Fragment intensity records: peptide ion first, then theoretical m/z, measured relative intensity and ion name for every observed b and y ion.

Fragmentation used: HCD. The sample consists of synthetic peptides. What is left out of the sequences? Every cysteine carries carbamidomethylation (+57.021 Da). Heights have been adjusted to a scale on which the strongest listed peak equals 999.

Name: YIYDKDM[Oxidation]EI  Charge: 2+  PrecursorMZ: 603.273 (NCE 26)
132.102 [24] "y1"
261.145 [6] "y2"
277.155 [285] "b2"
408.180 [12] "y3"
440.218 [15] "b3"
465.200 [31] "y7 2+"
473.205 [7] "b7 2+"
521.742 [19] "y8 2+"
537.726 [21] "b8 2+"
555.245 [4] "b4"
651.302 [43] "y5"
766.329 [113] "y6"
929.392 [999] "y7"
945.402 [19] "b7"
1042.476 [60] "y8"
1074.445 [45] "b8"

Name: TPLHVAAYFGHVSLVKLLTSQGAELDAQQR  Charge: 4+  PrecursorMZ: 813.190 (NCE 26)
175.119 [267] "y1"
199.108 [192] "b2"
303.178 [92] "y2"
312.192 [134] "b3"
365.696 [76] "y6 2+"
431.236 [221] "y3"
449.251 [298] "b4"
502.273 [622] "y4"
548.319 [321] "b5"
558.276 [147] "y10 2+"
597.806 [978] "b11 2+"
601.792 [97] "y11 2+"
612.017 [79] "b17 3+"
617.300 [851] "y5"
647.341 [641] "b12 2+"
652.315 [110] "y12 2+"
683.395 [97] "b19 3+"
690.393 [151] "b7"
690.857 [203] "b13 2+"
712.405 [129] "b20 3+"
730.384 [969] "y6"
731.738 [229] "y20 3+"
747.399 [307] "b14 2+"
755.091 [270] "b21 3+"
774.099 [236] "b22 3+"
796.933 [463] "b15 2+"
797.778 [365] "b23 3+"
829.447 [180] "y15 2+"
840.792 [516] "b24 3+"
859.427 [743] "y7"
878.487 [191] "b25 3+"
901.480 [210] "y25 3+"
930.464 [399] "y8"
934.503 [246] "y26 3+"
979.039 [710] "y18 2+"
987.485 [999] "y9"
1028.573 [384] "y19 2+"
1057.547 [303] "b10"
1115.544 [191] "y10"
1202.576 [200] "y11"

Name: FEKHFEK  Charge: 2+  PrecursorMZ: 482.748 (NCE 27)
147.113 [555] "y1"
276.155 [116] "y2"
277.118 [400] "b2"
344.692 [177] "y5 2+"
405.213 [74] "b3"
409.214 [238] "y6 2+"
409.695 [117] "b6 2+"
423.224 [291] "y3"
542.272 [279] "b4"
560.283 [713] "y4"
688.378 [999] "y5"
817.420 [358] "y6"
818.383 [532] "b6"

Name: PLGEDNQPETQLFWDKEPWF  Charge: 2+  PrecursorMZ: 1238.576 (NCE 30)
211.144 [153] "b2"
268.166 [114] "b3"
352.166 [427] "y2"
397.208 [235] "b4"
449.218 [999] "y3"
512.235 [350] "b5"
578.261 [100] "y4"
626.278 [163] "b6"
698.340 [31] "y10 2+"
754.337 [494] "b7"
821.383 [164] "y6"
851.389 [25] "b8"
980.432 [83] "b9"
1007.462 [133] "y7"
1014.471 [57] "b17 2+"
1062.997 [16] "b18 2+"
1081.480 [54] "b10"
1154.531 [76] "y8"
1156.037 [11] "b19 2+"
1209.538 [85] "b11"
1267.615 [28] "y9"
1322.622 [79] "b12"
1395.673 [17] "y10"
1469.691 [46] "b13"
1496.721 [21] "y11"
1625.763 [14] "y12"
1655.770 [12] "b14"
1722.816 [94] "y13"
1770.797 [21] "b15"

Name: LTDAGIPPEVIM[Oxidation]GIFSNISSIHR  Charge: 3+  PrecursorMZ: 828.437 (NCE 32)
175.119 [72] "y1"
215.139 [71] "b2"
312.178 [21] "y2"
330.166 [70] "b3"
401.203 [23] "b4"
413.730 [6] "y7 2+"
425.262 [18] "y3"
457.246 [9] "y8 2+"
458.225 [174] "b5"
512.294 [33] "y4"
530.780 [6] "y9 2+"
571.309 [79] "b6"
599.326 [84] "y5"
668.361 [4] "b7"
689.351 [7] "y12 2+"
712.410 [26] "y6"
745.893 [7] "y13 2+"
795.427 [5] "y14 2+"
826.453 [46] "y7"
859.948 [7] "y15 2+"
908.475 [67] "y16 2+"
913.485 [70] "y8"
957.001 [999] "y17 2+"
993.525 [5] "b10"
1013.543 [11] "y18 2+"
1042.054 [8] "y19 2+"
1060.553 [112] "y9"
1077.572 [6] "y20 2+"
1173.637 [18] "y10"
1230.659 [72] "y11"
1310.666 [5] "b13"
1377.694 [29] "y12"
1490.778 [17] "y13"
1589.847 [7] "y14"
1815.942 [8] "y16"
1912.995 [6] "y17"

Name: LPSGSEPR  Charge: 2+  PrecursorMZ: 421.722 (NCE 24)
175.119 [3] "y1"
211.144 [73] "b2"
244.627 [1] "y4 2+"
272.172 [129] "y2"
273.138 [1] "y5 2+"
298.176 [13] "b3"
316.654 [9] "y6 2+"
355.198 [3] "b4"
365.180 [999] "y7 2+"
401.214 [6] "y3"
442.230 [2] "b5"
488.246 [15] "y4"
545.268 [72] "y5"
571.272 [25] "b6"
632.300 [318] "y6"
729.353 [112] "y7"

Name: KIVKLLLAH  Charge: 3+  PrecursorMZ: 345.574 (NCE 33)
156.077 [999] "y1"
170.603 [3] "y3 2+"
227.114 [469] "y2"
227.145 [17] "y4 2+"
235.178 [3] "b4 2+"
242.186 [31] "b2"
291.721 [6] "b5 2+"
340.198 [244] "y3"
341.255 [97] "b3"
347.734 [69] "y6 2+"
397.268 [28] "y7 2+"
453.282 [193] "y4"
453.810 [19] "y8 2+"
469.350 [30] "b4"
566.366 [104] "y5"
582.434 [8] "b5"
694.461 [57] "y6"
793.529 [14] "y7"

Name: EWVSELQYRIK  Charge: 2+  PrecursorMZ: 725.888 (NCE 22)
147.113 [172] "y1"
260.197 [159] "y2"
316.129 [592] "b2"
415.198 [273] "b3"
416.298 [164] "y3"
502.230 [87] "b4"
518.793 [181] "y8 2+"
568.327 [339] "y9 2+"
579.361 [297] "y4"
596.293 [152] "b9 2+"
631.272 [76] "b5"
652.835 [71] "b10 2+"
661.367 [381] "y10 2+"
820.504 [388] "y6"
949.547 [152] "y7"
1036.579 [999] "y8"
1135.647 [507] "y9"
1191.579 [155] "b9"

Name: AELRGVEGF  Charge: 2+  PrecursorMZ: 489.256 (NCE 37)
166.086 [999] "y1"
201.087 [143] "b2"
223.108 [397] "y2"
314.171 [15] "b3"
352.150 [9] "y3"
470.272 [119] "b4"
626.362 [236] "b6"
664.341 [84] "y6"
755.405 [445] "b7"
777.425 [301] "y7"
812.426 [285] "b8"
906.468 [61] "y8"

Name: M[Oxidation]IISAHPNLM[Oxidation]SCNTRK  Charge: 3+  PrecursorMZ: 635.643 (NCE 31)
147.113 [34] "y1"
261.127 [349] "b2"
374.211 [215] "b3"
518.305 [38] "y4"
570.268 [28] "y9 2+"
618.795 [518] "y10 2+"
669.339 [47] "b6"
687.324 [253] "y11 2+"
722.843 [109] "y12 2+"
765.367 [197] "y6"
766.359 [670] "y13 2+"
822.901 [999] "y14 2+"
879.443 [107] "y15 2+"
880.435 [161] "b8"
912.403 [44] "y7"
1025.487 [43] "y8"
1236.582 [359] "y10"
1387.617 [34] "b12"

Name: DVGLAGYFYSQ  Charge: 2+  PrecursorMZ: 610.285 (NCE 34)
147.076 [999] "y1"
215.103 [197] "b2"
234.108 [418] "y2"
272.124 [280] "b3"
385.208 [72] "b4"
397.172 [56] "y3"
513.267 [28] "b6"
676.330 [64] "b7"

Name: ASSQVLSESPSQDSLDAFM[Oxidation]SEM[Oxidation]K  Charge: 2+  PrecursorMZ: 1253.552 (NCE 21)
294.148 [176] "y2"
374.167 [142] "b4"
423.191 [108] "y3"
473.235 [639] "b5"
510.223 [446] "y4"
586.320 [999] "b6"
657.258 [559] "y5"
673.352 [283] "b7"
802.394 [767] "b8"
804.327 [360] "y6"
875.364 [433] "y7"
889.426 [894] "b9"
990.391 [367] "y8"
1017.438 [102] "y18 2+"
1066.972 [40] "y19 2+"
1073.511 [86] "b11"
1103.475 [104] "y9"
1174.517 [50] "y21 2+"
1190.507 [243] "y10"
1201.570 [201] "b12"
1305.534 [163] "y11"
1316.596 [136] "b13"
1433.592 [81] "y12"
1516.713 [130] "b15"
1617.677 [733] "y14"
1631.740 [99] "b16"
1704.709 [537] "y15"
1833.752 [141] "y16"
1849.845 [68] "b18"
1920.784 [226] "y17"

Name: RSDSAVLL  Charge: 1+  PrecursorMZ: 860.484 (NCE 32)
244.140 [89] "b2"
245.186 [32] "y2"
359.167 [999] "b3"
446.199 [114] "b4"
517.237 [77] "b5"
616.305 [204] "b6"
729.389 [341] "b7"

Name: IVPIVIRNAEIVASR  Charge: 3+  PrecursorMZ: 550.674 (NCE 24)
175.119 [3] "y1"
213.160 [211] "b2"
216.632 [5] "y4 2+"
262.151 [2] "y2"
273.174 [6] "y5 2+"
310.213 [16] "b3"
333.188 [18] "y3"
423.297 [5] "b4"
432.257 [28] "y4"
508.286 [11] "y9 2+"
522.365 [2] "b5"
545.341 [19] "y5"
553.340 [10] "b10 2+"
564.828 [42] "y10 2+"
614.362 [198] "y11 2+"
670.904 [47] "y12 2+"
674.383 [5] "y6"
719.430 [999] "y13 2+"
745.420 [4] "y7"
768.965 [8] "y14 2+"
859.463 [2] "y8"
1105.673 [2] "b10"